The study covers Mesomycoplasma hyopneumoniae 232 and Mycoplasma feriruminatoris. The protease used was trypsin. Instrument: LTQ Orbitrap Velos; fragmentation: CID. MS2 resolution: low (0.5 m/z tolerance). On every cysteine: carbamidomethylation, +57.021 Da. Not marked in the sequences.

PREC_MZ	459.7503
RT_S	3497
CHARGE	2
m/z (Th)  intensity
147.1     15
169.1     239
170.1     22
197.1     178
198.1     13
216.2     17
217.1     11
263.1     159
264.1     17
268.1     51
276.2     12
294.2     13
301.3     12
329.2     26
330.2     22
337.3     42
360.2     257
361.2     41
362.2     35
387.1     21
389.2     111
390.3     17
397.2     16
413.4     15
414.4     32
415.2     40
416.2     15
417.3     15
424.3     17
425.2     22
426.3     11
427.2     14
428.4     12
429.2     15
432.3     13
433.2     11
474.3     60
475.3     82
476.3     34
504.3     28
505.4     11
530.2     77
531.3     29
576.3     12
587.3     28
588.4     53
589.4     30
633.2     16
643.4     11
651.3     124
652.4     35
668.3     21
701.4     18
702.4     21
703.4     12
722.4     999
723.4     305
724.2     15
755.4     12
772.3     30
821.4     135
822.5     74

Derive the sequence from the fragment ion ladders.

The precursor m/z of 459.7503 at charge 2+ translates to a neutral mass of 917.486 Da.

With water plus a proton (19.018) as the starting point, the y ladder from the C-terminus reads:
y 389.2: +370.2 = an unresolved gap
y 504.3: +115.1 = D
y 651.3: +147.0 = F
y 722.4: +71.1 = A
y 821.4: +99.0 = V
From the final y ion to the full peptide (MH+): 97.1 = P

The b ions, taken from the N-terminus, build up from a proton (1.007):
b2 197.1: +196.1 = tentatively P + V, order unknown
b3 268.1: +71.0 = A
b4 415.2: +147.1 = F
b5 530.2: +115.0 = D
b7 772.3: +242.1 = tentatively E + L/I, or K/Q + N, order unknown
From the last b ion up to MH+ less water: 128.2 = K/Q

These steps get as far as PVAFD<gap 242.1>(K/Q), leaving the gaps open.

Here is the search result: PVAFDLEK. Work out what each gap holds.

Gap 242.1 -> LE (242.127)
The whole peptide comes to 917.486 Da, against 917.486 measured.

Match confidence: 99%
Ions assigned: 389.2 (y3); 504.3 (y4); 651.3 (y5); 722.4 (y6); 821.4 (y7); 197.1 (b2); 268.1 (b3); 415.2 (b4); 530.2 (b5); 772.3 (b7); 169.1 (a2); 390.3 (y3 iso1); 416.2 (b4 iso1); 505.4 (y4 iso1); 531.3 (b5 iso1); 652.4 (y5 iso1); 723.4 (y6 iso1); 822.5 (y7 iso1)